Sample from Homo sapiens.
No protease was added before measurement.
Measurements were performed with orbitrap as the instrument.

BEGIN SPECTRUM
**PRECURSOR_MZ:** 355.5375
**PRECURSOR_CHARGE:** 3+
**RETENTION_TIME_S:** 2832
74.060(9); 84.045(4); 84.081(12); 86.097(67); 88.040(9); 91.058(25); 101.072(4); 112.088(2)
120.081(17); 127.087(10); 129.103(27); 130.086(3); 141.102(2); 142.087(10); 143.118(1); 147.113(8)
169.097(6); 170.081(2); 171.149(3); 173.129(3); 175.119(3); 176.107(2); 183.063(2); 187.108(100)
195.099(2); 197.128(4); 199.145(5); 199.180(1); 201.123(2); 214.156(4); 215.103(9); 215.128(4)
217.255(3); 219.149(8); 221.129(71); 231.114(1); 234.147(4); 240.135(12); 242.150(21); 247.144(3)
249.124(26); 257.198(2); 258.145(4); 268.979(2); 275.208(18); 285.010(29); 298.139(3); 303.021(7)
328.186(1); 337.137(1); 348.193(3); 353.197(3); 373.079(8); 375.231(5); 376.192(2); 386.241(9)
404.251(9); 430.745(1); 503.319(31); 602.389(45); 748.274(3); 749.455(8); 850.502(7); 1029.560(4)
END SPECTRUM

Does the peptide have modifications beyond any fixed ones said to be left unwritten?
The answer is no.

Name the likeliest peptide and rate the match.
DVTFVVEKK
Posterior probability: 99%
Runners-up: none found

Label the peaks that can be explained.
147.113,y1
74.060,y1²⁺
275.208,y2
404.251,y3
503.319,y4
602.389,y5
749.455,y6
375.231,y6²⁺
850.502,y7
215.103,b2
129.103,y1-H2O
130.086,y1-NH3
257.198,y2-H2O
386.241,y3-H2O
298.139,b3-H2O
88.040,a1
187.108,a2
171.149,int(VV-CO)
173.129,int(VT-CO)
199.145,int(VV)
201.123,int(VT)
219.149,int(FV-CO)
221.129,int(TF-CO)
231.114,int(TF-H2O)
240.135,int(EK-H2O)
247.144,int(FV)
249.124,int(TF)
258.145,int(EK)
328.186,int(VVE)
348.193,int(VTF)
84.045,immonium E-H2O
84.081,immonium K-NH3
120.081,immonium F

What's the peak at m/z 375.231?
m/z 375.231 = y6²⁺; the last 6 residues (FVVEKK), charge 2+.